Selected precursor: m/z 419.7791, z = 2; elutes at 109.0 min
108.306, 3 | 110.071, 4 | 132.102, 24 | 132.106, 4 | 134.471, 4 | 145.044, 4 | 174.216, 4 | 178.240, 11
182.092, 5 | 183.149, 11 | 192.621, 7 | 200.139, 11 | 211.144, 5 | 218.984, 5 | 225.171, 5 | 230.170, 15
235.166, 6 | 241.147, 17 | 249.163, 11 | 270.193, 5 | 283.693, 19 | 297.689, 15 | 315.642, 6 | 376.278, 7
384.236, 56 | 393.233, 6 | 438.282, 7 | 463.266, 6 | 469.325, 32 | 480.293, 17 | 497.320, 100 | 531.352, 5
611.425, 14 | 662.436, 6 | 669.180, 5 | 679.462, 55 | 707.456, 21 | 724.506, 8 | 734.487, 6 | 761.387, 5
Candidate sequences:
1) NLRLPLL (0.99)
Molecular formula: C39H71N11O9
Bonds covered: 6 of 6
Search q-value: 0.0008
Protein: Apolipoprotein C-I (APOC1, P0DM82)
Location: 72-78
Species: Felis catus
Stretches of unproven order: none
Annotation: 497.320 is b4, 384.236 is b3, 679.462 is a6, 469.325 is a4, 132.102 is y1, 707.456 is b6, 480.293 is b4-NH3, 297.689 is b5(2+), 611.425 is y5, 200.139 is a2, 183.149 is int LP-CO, 249.163 is b4(2+), 724.506 is y6, 270.193 is int LR, 211.144 is int LP

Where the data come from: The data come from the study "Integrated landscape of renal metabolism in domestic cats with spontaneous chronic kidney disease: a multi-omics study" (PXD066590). The sample under study is from Felis catus. Experimental condition: material: kidney medulla. The proteins had been digested by trypsin. Instrument = Orbitrap Fusion Lumos.